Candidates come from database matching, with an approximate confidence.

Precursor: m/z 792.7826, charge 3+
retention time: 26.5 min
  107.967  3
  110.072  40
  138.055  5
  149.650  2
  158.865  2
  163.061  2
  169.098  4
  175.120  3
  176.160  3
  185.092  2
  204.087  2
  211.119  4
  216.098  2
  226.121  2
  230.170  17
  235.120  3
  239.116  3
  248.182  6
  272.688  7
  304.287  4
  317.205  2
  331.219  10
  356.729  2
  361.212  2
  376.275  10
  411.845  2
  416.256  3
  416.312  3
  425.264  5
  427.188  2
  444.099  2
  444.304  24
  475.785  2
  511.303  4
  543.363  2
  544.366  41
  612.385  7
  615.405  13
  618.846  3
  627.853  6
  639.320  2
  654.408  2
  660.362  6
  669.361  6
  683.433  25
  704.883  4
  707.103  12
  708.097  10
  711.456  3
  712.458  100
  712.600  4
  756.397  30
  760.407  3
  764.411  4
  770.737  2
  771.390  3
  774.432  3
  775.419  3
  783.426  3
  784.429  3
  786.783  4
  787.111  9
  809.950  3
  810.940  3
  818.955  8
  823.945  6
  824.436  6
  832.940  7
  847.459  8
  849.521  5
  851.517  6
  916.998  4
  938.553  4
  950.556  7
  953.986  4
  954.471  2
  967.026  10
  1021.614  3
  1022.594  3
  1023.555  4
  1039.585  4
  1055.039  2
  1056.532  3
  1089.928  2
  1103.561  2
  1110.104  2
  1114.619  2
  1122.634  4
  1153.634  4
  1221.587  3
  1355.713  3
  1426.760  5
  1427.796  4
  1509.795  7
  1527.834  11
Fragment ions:
110.07 immonium H
169.10 internal-PA
211.12 internal-TH-CO
216.10 internal-TN
230.17 intact tag
235.12 internal-HP
239.12 internal-TH
272.69 y3 2+
331.22 b1
356.73 y5 2+
376.28 y1
416.31 a2
425.26 y6 2+
444.30 b2
475.79 y7 2+
511.30 y8 2+
544.37 y3
612.39 b4
615.41 y4
660.36 y11-H2O 2+
669.36 y11 2+
683.43 b5
712.46 y5
786.78 precursor-H2O 3+
787.11 precursor-NH3 3+
823.95 b15-H2O 2+
824.44 b15-NH3 2+
832.94 b15 2+
847.46 y15 2+
849.52 y6
851.52 b7
917.00 b17 2+
938.55 b8
950.56 y7
967.03 y18 2+
1021.61 y8
1023.56 y19 2+
1039.59 b9
1122.63 y9
1153.63 b10
1355.71 b12
1426.76 b13
1509.80 b14-H2O
1527.83 b14
Sequence: (tmt)-TLPAAPASTNTTATHPAPAK(tmt)
Confidence in the match: 99%
Formula: C99[13C]8H176N26[15N]2O32 | Calculated mass: 2375.3215 Da | Bond coverage: 16 of 19 | Taxon: Rattus norvegicus | Measured neutral mass: 2375.326 Da | Order not fixed by the main ion series: P3-A4, P6-A7, P18-A19

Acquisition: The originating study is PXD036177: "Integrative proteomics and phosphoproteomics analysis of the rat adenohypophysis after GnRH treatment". The sample was prepared from Rattus norvegicus. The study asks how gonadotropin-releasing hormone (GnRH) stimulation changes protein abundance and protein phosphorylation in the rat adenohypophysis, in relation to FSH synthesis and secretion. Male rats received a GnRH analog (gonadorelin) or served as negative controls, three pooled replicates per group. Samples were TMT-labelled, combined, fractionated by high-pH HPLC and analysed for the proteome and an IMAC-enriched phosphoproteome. Recorded for this sample: material: adenohypophysis; multiplexed conditions: negative control and GnRH (gonadorelin) treated. Digestion was done with trypsin. MS instrument: Q Exactive HF | fragmentation: HCD.